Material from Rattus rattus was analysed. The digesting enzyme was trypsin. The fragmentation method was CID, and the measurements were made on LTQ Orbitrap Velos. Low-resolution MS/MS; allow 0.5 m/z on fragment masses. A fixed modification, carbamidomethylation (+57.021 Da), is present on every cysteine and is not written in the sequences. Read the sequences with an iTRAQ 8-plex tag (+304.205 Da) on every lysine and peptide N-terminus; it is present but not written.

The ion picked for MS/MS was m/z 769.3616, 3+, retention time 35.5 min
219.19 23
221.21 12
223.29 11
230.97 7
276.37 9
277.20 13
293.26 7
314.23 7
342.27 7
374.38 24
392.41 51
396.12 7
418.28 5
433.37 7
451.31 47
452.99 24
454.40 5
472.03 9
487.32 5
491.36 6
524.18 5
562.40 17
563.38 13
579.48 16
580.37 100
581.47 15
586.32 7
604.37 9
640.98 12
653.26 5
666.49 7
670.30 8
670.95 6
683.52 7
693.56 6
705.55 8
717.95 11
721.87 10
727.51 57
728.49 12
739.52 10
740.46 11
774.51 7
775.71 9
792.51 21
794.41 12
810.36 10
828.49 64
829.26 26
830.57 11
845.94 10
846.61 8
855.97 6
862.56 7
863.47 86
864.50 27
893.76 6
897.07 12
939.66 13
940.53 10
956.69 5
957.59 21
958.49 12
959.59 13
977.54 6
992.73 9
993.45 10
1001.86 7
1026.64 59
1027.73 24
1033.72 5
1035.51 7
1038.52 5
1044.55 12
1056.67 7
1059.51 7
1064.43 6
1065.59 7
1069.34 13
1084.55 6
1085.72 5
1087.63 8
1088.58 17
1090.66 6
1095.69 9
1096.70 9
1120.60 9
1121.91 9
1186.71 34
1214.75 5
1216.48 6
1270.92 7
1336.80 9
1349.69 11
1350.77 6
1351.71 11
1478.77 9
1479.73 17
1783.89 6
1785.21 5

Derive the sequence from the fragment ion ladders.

Precursor m/z 769.3616 at 3+ works out to 2305.063 Da neutral mass.

Stepping through the y ions from the C-terminus, beginning from water plus a proton (19.018):
y1 451.31: +432.29 = K(+304.21)
y2 580.37: +129.06 = E
y3 727.51: +147.14 = a gap consistent with F, or M(+15.99)
y4 828.49: +100.98 = T
y5 957.59: +129.10 = E
y6 1120.60: +163.01 = Y
MH+ minus the last y ion: 1185.47 = an unresolved gap

Here is the b series, read from the N-terminus and starting from a proton (1.007):
b1 392.41: +391.40 = S with the terminal +304.21
b3 604.37: +211.96 = a gap that may be D + P, or L/I + V (this step gives no order)
b4 705.55: +101.18 = T
b5 792.51: +86.96 = S
b6 863.47: +70.96 = A
b7 1026.64: +163.17 = Y
b8 1186.71: +160.07 = C(+57.02)
b9 1349.69: +162.98 = Y
b10 1478.77: +129.08 = E

These singly charged ions give only part of the sequence: S<211.96>TSAYCYET<147.14>EK.

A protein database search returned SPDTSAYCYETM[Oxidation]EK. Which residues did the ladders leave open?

The gap of 211.96 is PD, calculated 212.080.
The gap of 147.14 is M[Oxidation], calculated 147.035.
The whole peptide comes to 2305.070 Da, against 2305.063 measured.

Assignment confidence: 0.99
Fragment assignments: b1 (392.41) | y1-H2O (433.37) | y1 (451.31) | y2-H2O (562.40) | y2 (580.37) | y2 M+1 (581.47) | b3-H2O (586.32) | b3 (604.37) | y7++ (640.98) | b9-H2O++ (666.49) | b4 (705.55) | y3 (727.51) | y3 M+1 (728.49) | b5-H2O (774.51) | b5 (792.51) | y4 (828.49) | b6 (863.47) | b6 M+1 (864.50) | y5-H2O (939.66) | y5 (957.59) | y5 M+1 (958.49) | b7 (1026.64) | b7 M+1 (1027.73) | y6 (1120.60) | b8 (1186.71) | b9 (1349.69) | b9 M+1 (1350.77) | b10 (1478.77)